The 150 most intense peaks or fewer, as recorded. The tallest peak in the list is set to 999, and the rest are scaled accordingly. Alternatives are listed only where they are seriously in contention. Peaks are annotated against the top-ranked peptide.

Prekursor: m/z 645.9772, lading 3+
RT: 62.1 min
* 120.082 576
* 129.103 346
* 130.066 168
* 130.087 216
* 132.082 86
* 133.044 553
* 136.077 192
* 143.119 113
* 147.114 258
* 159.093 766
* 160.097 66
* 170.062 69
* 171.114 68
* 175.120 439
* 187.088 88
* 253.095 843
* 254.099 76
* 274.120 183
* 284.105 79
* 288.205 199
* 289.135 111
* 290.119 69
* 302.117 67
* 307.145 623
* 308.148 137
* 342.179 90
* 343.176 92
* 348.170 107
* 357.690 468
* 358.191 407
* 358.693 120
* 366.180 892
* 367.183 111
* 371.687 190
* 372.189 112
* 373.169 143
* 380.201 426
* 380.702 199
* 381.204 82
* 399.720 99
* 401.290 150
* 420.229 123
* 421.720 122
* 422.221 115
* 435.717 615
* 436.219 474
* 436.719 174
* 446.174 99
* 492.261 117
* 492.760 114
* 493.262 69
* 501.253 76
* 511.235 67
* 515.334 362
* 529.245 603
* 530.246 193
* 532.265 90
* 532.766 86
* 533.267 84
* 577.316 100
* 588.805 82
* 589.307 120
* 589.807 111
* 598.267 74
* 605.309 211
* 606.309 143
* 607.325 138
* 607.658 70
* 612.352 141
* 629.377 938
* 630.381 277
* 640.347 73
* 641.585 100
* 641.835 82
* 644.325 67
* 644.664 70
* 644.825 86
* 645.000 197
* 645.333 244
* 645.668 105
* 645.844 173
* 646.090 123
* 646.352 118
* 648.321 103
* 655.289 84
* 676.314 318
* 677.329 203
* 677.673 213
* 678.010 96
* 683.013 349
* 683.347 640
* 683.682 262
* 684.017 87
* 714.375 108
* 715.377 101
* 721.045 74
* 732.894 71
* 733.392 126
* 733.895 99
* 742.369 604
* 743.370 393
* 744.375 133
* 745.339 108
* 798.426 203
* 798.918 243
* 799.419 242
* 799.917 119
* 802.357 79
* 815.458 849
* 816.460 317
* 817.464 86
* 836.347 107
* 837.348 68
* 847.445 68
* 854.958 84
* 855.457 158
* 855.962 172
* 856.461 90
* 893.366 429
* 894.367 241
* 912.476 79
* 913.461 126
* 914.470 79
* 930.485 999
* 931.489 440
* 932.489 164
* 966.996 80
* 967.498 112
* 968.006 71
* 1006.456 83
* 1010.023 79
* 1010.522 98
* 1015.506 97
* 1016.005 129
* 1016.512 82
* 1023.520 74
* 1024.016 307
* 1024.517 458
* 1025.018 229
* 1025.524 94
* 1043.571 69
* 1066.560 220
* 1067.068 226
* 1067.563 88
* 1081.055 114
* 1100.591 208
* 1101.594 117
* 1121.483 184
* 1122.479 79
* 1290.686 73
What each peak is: 175.120 is y1 +R, 288.205 is y2 +L, 401.290 is y3 +L, 515.334 is y4 +N, 629.377 is y5 +N, 815.458 is y6 +W, 930.485 is y7 +D, 1043.571 is y8 +L, 1100.591 is y9 +G, 253.095 is b2 +DH, 366.180 is b3 +I, 529.245 is b4 +Y, 676.314 is b5 +F, 836.347 is b6 +C[Carbamidomethyl], 893.366 is b7 +G, 1006.456 is b8 +L, 1121.483 is b9 +D, 612.352 is y5-NH3, 798.426 is y6-NH3, 399.720 is y6-NH3++, 912.476 is y7-H2O, 913.461 is y7-NH3, 348.170 is b3-H2O, 511.235 is b4-H2O, 501.253 is a4, 648.321 is a5, 143.119 is int GL-CO, 171.114 is int GL, 274.120 is int DW-CO, 302.117 is int DW, 342.179 is int NNL, 446.174 is int C[Carbamidomethyl]GLD, 120.082 is imm(F), 133.044 is imm(C(cam)), 136.077 is imm(Y), 159.093 is imm(W), 160.097 is imm(W) 13C, 254.099 is b2 13C, 367.183 is b3 13C, 530.246 is b4 13C, 630.381 is y5 13C, 816.460 is y6 13C, 817.464 is y6 13C2, 837.348 is b6 13C, 894.367 is b7 13C, 914.470 is y7-NH3 13C, 931.489 is y7 13C, 932.489 is y7 13C2, 1101.594 is y9 13C, 1122.479 is b9 13C
Proposed peptide: DHIYFC[Carbamidomethyl]GLDWNNLLR
Est. probability: 0.99
Not ruled out: n/a
Formula: C88H126N24O24S
Theoretical neutral mass: 1934.9098 Da
Intensity explained: 45%
Bond coverage: 13 of 14
Protein match: non-specific serine/threonine protein kinase (LOC113498080, A0A7E5VZN1)
Protein's organism: Trichoplusia ni
Measured neutral mass: 1934.910 Da
Residues the ladder does not order: D1-H2

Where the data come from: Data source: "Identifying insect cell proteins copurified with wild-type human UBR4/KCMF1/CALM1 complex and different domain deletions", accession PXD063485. Taxon: Trichoplusia ni. The sample: strain: High Five cells; material: purified recombinant human UBR4/KCMF1/CALM1 complex with copurified insect proteins; extract: HisTrap affinity and size-exclusion purification. Proteolytic enzyme: trypsin. For these measurements the instrument was Orbitrap Exploris 480 and fragmentation was done by HCD.